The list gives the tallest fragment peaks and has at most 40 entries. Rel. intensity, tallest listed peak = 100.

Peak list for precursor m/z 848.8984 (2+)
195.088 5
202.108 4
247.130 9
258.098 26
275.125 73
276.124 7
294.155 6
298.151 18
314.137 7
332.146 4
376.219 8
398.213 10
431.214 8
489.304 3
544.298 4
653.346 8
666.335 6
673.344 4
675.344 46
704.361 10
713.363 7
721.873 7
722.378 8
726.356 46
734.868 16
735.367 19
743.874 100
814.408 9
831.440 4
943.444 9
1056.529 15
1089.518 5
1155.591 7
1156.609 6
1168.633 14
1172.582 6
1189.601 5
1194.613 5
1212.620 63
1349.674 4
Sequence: HHGVIETSLDMGMRN (90%)
PTMs: none; Molecular formula: C69H113N23O23S2; Mass error: +0.1 ppm; Protein: Small ribosomal subunit protein bS6 (rpsF, P56013); Location: 33-47; Neutral mass: 1695.782 Da; Peptide ends: one end was not made by the enzyme
Peaks accounted for: a2 at 247.130; b2 at 275.125; b3-H2O at 314.137; b3 at 332.146; b4 at 431.214; b5 at 544.298; b6 at 673.344

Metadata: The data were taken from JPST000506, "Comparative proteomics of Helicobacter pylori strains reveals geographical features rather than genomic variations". Digestion of the proteins employed trypsin.